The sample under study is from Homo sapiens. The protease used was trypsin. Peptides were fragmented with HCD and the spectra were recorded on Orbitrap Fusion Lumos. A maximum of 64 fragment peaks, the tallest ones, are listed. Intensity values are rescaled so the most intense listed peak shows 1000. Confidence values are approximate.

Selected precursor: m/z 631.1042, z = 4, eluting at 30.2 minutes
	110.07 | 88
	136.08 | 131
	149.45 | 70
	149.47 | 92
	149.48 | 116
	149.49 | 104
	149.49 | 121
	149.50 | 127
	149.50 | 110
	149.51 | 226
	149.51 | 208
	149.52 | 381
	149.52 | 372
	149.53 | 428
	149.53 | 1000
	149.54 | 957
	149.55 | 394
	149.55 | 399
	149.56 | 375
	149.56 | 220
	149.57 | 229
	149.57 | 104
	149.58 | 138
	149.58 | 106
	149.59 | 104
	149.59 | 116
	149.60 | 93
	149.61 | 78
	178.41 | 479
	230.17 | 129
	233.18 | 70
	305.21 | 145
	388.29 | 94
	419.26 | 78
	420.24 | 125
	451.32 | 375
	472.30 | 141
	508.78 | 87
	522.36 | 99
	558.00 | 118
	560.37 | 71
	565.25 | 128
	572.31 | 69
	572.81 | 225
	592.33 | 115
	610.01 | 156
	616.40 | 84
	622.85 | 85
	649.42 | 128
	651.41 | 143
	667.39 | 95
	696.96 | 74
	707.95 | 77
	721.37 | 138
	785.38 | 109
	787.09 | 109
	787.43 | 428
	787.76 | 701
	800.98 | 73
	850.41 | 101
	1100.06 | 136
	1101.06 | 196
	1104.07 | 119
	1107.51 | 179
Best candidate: unidentified